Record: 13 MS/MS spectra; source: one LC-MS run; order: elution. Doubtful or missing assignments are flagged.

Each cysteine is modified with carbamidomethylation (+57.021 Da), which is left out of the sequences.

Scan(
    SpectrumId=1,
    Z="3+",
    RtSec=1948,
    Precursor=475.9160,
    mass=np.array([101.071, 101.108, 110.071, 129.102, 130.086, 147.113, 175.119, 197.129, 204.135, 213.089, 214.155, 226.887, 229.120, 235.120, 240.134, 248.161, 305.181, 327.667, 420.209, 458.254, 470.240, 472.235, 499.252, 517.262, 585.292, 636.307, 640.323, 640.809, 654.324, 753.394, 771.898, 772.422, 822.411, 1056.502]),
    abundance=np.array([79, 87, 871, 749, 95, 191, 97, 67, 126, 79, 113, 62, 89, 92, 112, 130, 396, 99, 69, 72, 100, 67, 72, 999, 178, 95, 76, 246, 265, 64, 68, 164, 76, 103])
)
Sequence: KQLDSTVHPDTGK, 0.99
Elemental formula: C60H100N18O22 | Theoretical neutral mass: 1424.7260 Da | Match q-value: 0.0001
What each peak is: 147.113: y1 +K; 204.135: y2 +G; 305.181: y3 +T; 420.209: y4 +D; 517.262: y5 +P; 654.324: y6 +H; 327.667: y6^2+; 753.394: y7 +V; 1056.502: y10 +DST; 585.292: y11^2+ +L; 772.422: b7; 640.323: b12^2+; 129.102: y1-H2O; 130.086: y1-NH3; 499.252: y5-H2O; 636.307: y6-H2O; 640.809: y12-NH3^2+; 240.134: b2-NH3; 101.108: a1; 470.240: p-NH3^3+; 213.089: int(PD); 229.120: int(LD); 235.120: int(HP); 101.071: immonium Q; 110.071: immonium H

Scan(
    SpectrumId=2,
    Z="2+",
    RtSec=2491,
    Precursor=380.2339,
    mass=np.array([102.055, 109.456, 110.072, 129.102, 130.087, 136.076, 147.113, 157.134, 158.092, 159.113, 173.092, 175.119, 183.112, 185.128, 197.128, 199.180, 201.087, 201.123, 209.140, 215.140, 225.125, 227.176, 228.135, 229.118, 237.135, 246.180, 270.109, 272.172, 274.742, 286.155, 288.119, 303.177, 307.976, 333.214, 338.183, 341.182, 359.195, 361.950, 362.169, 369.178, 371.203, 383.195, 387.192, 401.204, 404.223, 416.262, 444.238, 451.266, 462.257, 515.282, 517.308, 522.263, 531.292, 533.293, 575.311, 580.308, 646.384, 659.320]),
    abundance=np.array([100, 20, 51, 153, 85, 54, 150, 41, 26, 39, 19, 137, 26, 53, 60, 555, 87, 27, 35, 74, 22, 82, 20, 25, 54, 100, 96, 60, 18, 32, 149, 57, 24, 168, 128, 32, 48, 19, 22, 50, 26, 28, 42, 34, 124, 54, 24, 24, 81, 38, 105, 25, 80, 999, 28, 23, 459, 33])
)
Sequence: IIAESVK, 0.50 / ILAESVK, 0.50
Mass alone cannot separate the I and L versions.
What each peak is, taking the likeliest candidate: 147.113: y1 +K; 246.180: y2 +V; 333.214: y3 +S; 462.257: y4 +E; 533.293: y5 +A; 646.384: y6 +I; 227.176: b2 +II; 129.102: y1-H2O; 130.087: y1-NH3; 515.282: y5-H2O; 199.180: a2; 157.134: int(IA-CO); 173.092: int(AE-CO); 185.128: int(IA); 201.087: int(AE); 270.109: int(AES-H2O); 288.119: int(AES); 401.204: int(IAES); 102.055: immonium E

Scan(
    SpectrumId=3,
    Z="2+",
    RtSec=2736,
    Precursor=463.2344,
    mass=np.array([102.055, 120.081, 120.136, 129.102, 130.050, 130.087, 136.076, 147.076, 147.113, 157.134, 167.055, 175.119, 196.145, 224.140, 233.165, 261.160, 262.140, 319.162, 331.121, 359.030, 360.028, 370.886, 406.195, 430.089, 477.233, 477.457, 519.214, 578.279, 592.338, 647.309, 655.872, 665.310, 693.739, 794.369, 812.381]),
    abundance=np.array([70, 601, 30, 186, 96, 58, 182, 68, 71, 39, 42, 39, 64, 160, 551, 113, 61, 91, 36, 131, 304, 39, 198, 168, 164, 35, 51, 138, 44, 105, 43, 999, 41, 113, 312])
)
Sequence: LFSTASGDK, 0.99
Elemental formula: C40H64N10O15 | Theoretical neutral mass: 924.4553 Da | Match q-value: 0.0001
What each peak is: 147.113: y1 +K; 262.140: y2 +D; 319.162: y3 +G; 406.195: y4 +S; 477.233: y5 +A; 578.279: y6 +T; 665.310: y7 +S; 812.381: y8 +F; 261.160: b2 +LF; 129.102: y1-H2O; 130.087: y1-NH3; 794.369: y8-H2O; 233.165: a2; 120.081: immonium F

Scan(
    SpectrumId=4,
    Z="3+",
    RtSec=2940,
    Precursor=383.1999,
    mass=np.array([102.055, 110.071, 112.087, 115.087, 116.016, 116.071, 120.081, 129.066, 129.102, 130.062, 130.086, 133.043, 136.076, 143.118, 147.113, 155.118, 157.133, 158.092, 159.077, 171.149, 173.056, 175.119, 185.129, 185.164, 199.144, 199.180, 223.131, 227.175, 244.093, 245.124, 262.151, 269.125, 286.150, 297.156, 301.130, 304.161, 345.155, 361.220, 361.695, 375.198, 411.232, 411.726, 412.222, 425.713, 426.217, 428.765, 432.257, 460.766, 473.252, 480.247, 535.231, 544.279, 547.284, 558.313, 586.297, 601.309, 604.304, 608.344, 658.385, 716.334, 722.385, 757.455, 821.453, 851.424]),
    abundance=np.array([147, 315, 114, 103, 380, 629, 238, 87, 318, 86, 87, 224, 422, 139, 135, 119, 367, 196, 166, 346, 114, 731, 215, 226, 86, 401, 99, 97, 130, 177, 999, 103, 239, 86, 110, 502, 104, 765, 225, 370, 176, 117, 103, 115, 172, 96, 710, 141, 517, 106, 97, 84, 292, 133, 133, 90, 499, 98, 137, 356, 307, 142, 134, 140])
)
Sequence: KSWAAGDAVSR, 0.99
Elemental formula: C49H78N16O16 | Theoretical neutral mass: 1146.5782 Da | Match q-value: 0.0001
What each peak is: 175.119: y1 +R; 262.151: y2 +S; 361.220: y3 +V; 432.257: y4 +A; 547.284: y5 +D; 604.304: y6 +G; 473.252: b4; 601.309: b6 +AG; 716.334: b7 +D; 158.092: y1-NH3; 245.124: y2-NH3; 586.297: y6-H2O; 244.093: int(AGD); 345.155: int(SWA); 112.087: immonium R-NH3

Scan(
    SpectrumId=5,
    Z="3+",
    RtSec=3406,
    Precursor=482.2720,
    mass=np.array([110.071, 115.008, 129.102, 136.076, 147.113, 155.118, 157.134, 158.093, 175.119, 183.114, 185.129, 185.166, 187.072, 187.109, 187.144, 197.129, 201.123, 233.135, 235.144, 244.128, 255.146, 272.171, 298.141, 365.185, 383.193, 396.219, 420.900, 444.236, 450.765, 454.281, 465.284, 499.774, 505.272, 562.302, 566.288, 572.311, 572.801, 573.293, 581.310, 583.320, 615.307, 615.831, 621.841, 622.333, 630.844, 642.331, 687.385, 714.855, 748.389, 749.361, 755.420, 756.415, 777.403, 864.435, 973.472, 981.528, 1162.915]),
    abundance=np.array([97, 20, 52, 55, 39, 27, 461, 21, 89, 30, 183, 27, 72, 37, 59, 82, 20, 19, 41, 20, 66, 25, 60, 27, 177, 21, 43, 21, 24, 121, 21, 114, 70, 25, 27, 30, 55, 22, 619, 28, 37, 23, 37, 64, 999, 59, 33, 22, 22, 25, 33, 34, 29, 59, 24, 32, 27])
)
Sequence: AIVYSRIHGVSSR, 0.99
Elemental formula: C63H105N21O18 | Theoretical neutral mass: 1443.7946 Da | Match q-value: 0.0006
What each peak is: 175.119: y1 +R; 505.272: y5; 642.331: y6 +H; 755.420: y7 +I; 499.774: y9^2+ +SR; 581.310: y10^2+ +Y; 630.844: y11^2+ +V; 420.900: y11^3+; 687.385: y12^2+ +I; 185.129: b2 +AI; 158.093: y1-NH3; 981.528: y9-NH3; 572.801: y10-NH3^2+; 621.841: y11-H2O^2+; 622.333: y11-NH3^2+; 157.134: a2; 187.109: int(VS); 244.128: int(GVS); 110.071: immonium H; 136.076: immonium Y

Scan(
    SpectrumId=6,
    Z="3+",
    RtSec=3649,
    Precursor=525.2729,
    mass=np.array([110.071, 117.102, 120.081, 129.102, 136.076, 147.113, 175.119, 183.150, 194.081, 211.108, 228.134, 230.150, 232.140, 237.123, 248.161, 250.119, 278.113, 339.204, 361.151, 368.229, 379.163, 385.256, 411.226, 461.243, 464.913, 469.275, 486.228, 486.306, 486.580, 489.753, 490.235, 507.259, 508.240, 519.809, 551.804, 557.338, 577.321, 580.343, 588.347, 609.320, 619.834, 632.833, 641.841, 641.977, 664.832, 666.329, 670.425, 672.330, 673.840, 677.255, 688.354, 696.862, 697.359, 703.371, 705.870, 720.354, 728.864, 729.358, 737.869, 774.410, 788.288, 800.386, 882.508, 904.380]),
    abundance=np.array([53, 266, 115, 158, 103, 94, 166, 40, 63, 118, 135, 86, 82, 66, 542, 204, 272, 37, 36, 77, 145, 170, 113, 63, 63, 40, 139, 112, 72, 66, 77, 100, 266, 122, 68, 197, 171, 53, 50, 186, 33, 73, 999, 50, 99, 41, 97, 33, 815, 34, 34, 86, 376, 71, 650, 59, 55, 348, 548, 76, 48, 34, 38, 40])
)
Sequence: VQEDREM[+15.9949]IATPIR, 0.99
Elemental formula: C65H112N20O23S | Theoretical neutral mass: 1572.7930 Da | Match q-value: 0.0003
What each peak is: 175.119: y1 +R; 385.256: y3 +PI; 486.306: y4 +T; 557.338: y5 +A; 670.425: y6 +I; 551.804: y9^2+ +REM[+15.9949]; 609.320: y10^2+ +D; 673.840: y11^2+ +E; 737.869: y12^2+ +Q; 228.134: b2 +VQ; 904.380: b7; 368.229: y3-NH3; 469.275: y4-NH3; 882.508: y8-CH4SO; 519.809: y9-CH4SO^2+; 577.321: y10-CH4SO^2+; 641.841: y11-CH4SO^2+; 664.832: y11-H2O^2+; 705.870: y12-CH4SO^2+; 728.864: y12-H2O^2+; 729.358: y12-NH3^2+; 211.108: b2-NH3

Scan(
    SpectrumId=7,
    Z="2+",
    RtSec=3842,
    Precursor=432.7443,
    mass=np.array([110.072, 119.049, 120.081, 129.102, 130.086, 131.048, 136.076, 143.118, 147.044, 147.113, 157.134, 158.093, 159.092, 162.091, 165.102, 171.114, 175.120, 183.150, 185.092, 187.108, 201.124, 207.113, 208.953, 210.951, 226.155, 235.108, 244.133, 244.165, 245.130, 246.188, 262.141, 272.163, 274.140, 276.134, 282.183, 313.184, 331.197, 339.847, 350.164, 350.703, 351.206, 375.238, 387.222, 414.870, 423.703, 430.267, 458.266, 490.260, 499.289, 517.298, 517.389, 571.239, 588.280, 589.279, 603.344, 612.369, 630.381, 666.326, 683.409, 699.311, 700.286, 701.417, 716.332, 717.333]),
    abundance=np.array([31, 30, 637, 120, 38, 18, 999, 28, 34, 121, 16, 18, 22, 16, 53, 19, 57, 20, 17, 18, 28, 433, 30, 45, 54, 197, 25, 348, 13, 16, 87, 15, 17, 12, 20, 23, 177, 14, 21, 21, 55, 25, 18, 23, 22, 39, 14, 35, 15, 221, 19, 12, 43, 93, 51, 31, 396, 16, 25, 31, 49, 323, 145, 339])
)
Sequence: YALSVSPK, 0.99
Elemental formula: C40H65N9O12 | Theoretical neutral mass: 863.4753 Da | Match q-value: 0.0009
What each peak is: 147.113: y1 +K; 244.165: y2 +P; 331.197: y3 +S; 430.267: y4 +V; 517.298: y5 +S; 630.381: y6 +L; 701.417: y7 +A; 235.108: b2 +YA; 129.102: y1-H2O; 130.086: y1-NH3; 226.155: y2-H2O; 313.184: y3-H2O; 499.289: y5-H2O; 612.369: y6-H2O; 683.409: y7-H2O; 207.113: a2; 185.092: int(SP); 187.108: int(SV); 201.124: int(LS); 274.140: int(SVS); 387.222: int(LSVS); 136.076: immonium Y

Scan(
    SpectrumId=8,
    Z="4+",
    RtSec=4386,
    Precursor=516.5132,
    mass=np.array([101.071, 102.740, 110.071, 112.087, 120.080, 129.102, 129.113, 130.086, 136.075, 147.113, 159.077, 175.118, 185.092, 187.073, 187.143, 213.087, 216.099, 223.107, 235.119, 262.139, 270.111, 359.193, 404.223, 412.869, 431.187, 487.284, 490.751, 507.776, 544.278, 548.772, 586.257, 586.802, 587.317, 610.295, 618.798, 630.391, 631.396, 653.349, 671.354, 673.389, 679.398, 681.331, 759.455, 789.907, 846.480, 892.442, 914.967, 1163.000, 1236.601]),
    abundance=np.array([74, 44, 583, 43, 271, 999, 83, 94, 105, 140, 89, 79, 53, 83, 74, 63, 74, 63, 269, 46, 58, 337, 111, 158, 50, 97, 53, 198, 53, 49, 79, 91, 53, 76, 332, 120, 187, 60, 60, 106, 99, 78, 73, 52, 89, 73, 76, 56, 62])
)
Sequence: HPSYTLKPGDM[+15.9949]FSVKPDK, 0.99
Elemental formula: C93H143N23O28S | Theoretical neutral mass: 2062.0194 Da | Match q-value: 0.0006
What each peak is: 147.113: y1 +K; 262.139: y2 +D; 359.193: y3 +P; 487.284: y4 +K; 673.389: y6 +SV; 1236.601: y11; 618.798: y11^2+; 412.869: y11^3+; 789.907: y14^2+ +TLK; 914.967: y16^2+ +SY; 235.119: b2 +HP; 586.257: b5 +SYT; 548.772: b10^2+; 129.102: y1-H2O; 130.086: y1-NH3; 586.802: y11-CH4SO^2+; 610.295: y11-NH3^2+; 681.331: b6-H2O; 892.442: b16-H2O^2+; 185.092: int(PS); 213.087: int(PD); 270.111: int(PGD); 110.071: immonium H; 120.080: immonium F; 136.075: immonium Y

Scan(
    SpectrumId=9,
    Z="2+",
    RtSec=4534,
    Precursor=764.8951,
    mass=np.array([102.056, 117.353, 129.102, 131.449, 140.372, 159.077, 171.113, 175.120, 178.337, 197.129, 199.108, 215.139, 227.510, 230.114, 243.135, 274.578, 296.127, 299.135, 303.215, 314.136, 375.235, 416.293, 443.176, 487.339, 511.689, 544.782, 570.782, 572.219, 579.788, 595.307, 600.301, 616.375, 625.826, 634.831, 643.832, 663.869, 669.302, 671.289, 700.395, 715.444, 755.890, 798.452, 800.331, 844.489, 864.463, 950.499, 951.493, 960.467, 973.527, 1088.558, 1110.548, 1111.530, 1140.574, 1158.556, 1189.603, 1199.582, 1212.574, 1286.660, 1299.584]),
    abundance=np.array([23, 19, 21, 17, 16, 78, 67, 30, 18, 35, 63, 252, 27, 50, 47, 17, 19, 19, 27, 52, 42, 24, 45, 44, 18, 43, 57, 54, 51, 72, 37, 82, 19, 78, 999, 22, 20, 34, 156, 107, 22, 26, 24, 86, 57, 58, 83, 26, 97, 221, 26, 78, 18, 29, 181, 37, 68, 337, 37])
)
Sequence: EIPTDEEVEAIRK, 0.99
Elemental formula: C65H109N17O25 | Theoretical neutral mass: 1527.7781 Da | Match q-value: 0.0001
What each peak is: 303.215: y2 +RK; 416.293: y3 +I; 487.339: y4 +A; 616.375: y5 +E; 715.444: y6 +V; 844.489: y7 +E; 973.527: y8 +E; 1088.558: y9 +D; 544.782: y9^2+; 1189.603: y10 +T; 595.307: y10^2+; 1286.660: y11 +P; 643.832: y11^2+; 243.135: b2 +EI; 129.102: y1-H2O; 634.831: y11-H2O^2+; 102.056: a1; 215.139: a2; 755.890: p-H2O^2+; 171.113: int(PT-CO); 199.108: int(PT); 314.136: int(PTD); 443.176: int(PTDE); 572.219: int(PTDEE); 671.289: int(PTDEEV)

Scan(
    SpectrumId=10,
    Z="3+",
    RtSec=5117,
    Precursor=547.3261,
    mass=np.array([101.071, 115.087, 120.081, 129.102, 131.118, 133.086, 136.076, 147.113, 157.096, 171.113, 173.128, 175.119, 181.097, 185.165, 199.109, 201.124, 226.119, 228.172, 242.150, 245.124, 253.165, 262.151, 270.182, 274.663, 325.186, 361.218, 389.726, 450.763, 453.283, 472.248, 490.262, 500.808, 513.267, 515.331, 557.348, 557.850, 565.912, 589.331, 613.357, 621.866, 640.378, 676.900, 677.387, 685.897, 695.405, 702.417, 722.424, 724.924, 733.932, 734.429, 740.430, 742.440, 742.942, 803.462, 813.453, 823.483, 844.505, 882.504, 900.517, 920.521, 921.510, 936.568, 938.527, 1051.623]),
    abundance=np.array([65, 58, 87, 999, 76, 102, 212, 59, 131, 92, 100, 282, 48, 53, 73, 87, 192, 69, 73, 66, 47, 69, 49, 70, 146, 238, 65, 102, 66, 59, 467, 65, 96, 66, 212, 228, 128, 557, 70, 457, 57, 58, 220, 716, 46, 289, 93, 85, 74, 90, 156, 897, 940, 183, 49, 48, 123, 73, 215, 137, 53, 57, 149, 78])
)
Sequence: GVLQEIRPAKPLYR, 0.99
Elemental formula: C75H126N22O19 | Theoretical neutral mass: 1638.9570 Da | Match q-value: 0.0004
What each peak is: 175.119: y1 +R; 274.663: y4^2+ +PLY; 844.505: y7 +PAK; 500.808: y8^2+ +R; 557.348: y9^2+ +I; 621.866: y10^2+ +E; 685.897: y11^2+ +Q; 742.440: y12^2+ +L; 157.096: b2 +GV; 270.182: b3 +L; 613.357: y10-NH3^2+; 676.900: y11-H2O^2+; 677.387: y11-NH3^2+; 733.932: y12-NH3^2+; 724.924: b13-NH3^2+; 129.102: a2; 242.150: int(LQ); 101.071: immonium Q; 136.076: immonium Y; 557.850: y9^2+ iso1; 734.429: y12-NH3^2+ iso1; 742.942: y12^2+ iso1

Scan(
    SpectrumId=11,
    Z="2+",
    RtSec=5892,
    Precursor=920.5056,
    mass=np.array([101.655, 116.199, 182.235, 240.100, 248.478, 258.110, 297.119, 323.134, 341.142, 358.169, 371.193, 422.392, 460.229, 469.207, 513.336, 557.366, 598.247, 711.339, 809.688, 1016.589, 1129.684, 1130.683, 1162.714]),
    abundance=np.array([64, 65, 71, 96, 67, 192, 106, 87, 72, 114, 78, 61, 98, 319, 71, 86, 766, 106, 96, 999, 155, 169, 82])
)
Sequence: [-17.0265]-QTQQEILPPQHPLSIK, 0.90
Elemental formula: C83H134N22O25 | Theoretical neutral mass: 1838.9890 Da | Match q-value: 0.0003
What each peak is: 557.366: y5; 1016.589: y9; 1129.684: y10 +L; 341.142: b3 +[-17.0265]-QTQ; 469.207: b4 +Q; 598.247: b5 +E; 711.339: b6 +I; 323.134: b3-H2O; 240.100: int(QE-H2O); 258.110: int(QE); 371.193: int(QEI); 460.229: int(PPQH); 1130.683: y10 iso1

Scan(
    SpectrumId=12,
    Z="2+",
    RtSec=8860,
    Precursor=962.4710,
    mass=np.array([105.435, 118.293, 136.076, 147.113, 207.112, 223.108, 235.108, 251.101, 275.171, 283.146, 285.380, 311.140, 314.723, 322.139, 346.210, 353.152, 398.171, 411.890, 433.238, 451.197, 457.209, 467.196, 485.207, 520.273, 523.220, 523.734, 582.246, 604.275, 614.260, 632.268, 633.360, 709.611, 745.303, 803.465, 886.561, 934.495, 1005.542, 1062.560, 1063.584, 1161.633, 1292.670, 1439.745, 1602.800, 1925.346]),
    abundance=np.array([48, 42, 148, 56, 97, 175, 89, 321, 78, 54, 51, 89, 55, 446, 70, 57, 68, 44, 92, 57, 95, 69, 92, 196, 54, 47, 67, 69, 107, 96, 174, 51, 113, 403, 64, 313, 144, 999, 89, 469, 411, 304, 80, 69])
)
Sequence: SYAYFMVGAMGLLSSAGAK, 0.99
Elemental formula: C87H134N20O25S2 | Theoretical neutral mass: 1922.9270 Da | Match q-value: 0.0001
What each peak is: 147.113: y1 +K; 275.171: y3 +GA; 346.210: y4 +A; 433.238: y5 +S; 520.273: y6 +S; 633.360: y7 +L; 803.465: y9 +GL; 934.495: y10 +M; 1005.542: y11 +A; 1062.560: y12 +G; 1161.633: y13 +V; 1292.670: y14 +M; 1439.745: y15 +F; 1602.800: y16 +Y; 251.101: b2 +SY; 322.139: b3 +A; 485.207: b4 +Y; 632.268: b5 +F; 467.196: b4-H2O; 614.260: b5-H2O; 745.303: b6-H2O; 223.108: a2; 457.209: a4; 604.275: a5; 207.112: int(YA-CO); 235.108: int(YA); 283.146: int(YF-CO); 311.140: int(YF); 398.171: int(YAY); 136.076: immonium Y

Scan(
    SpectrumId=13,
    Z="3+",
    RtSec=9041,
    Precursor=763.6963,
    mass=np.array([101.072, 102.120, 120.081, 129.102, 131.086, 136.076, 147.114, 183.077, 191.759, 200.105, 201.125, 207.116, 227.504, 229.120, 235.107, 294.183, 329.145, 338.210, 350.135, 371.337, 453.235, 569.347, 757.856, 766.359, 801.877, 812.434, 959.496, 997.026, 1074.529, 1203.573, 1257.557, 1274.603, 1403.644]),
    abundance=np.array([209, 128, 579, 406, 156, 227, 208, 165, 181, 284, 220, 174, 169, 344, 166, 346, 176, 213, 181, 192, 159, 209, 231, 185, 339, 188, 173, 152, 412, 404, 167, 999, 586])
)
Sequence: [-17.0265]-QLLDSFAQEAEDFNEFKFK, 0.99
Elemental formula: C106H149N23O34 | Theoretical neutral mass: 2288.0637 Da | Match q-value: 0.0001
What each peak is: 147.114: y1 +K; 294.183: y2 +F; 569.347: y4 +FK; 812.434: y6 +NE; 959.496: y7 +F; 1074.529: y8 +D; 1203.573: y9 +E; 1274.603: y10 +A; 1403.644: y11 +E; 766.359: y12^2+ +Q; 801.877: y13^2+ +A; 338.210: b3 +[-17.0265]-QLL; 453.235: b4 +D; 129.102: y1-H2O; 207.116: b2-H2O; 200.105: int(AQ); 201.125: int(LD-CO); 229.120: int(LD); 235.107: int(SF); 329.145: int(AQE); 350.135: int(DSF); 101.072: immonium Q; 120.081: immonium F

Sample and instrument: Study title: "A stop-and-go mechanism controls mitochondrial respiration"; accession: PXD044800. The sample was obtained from Saccharomyces cerevisiae. Conditions of this sample: material: mitochondria. The peptides come from proteins digested with trypsin. Instrument used: Orbitrap Exploris 480.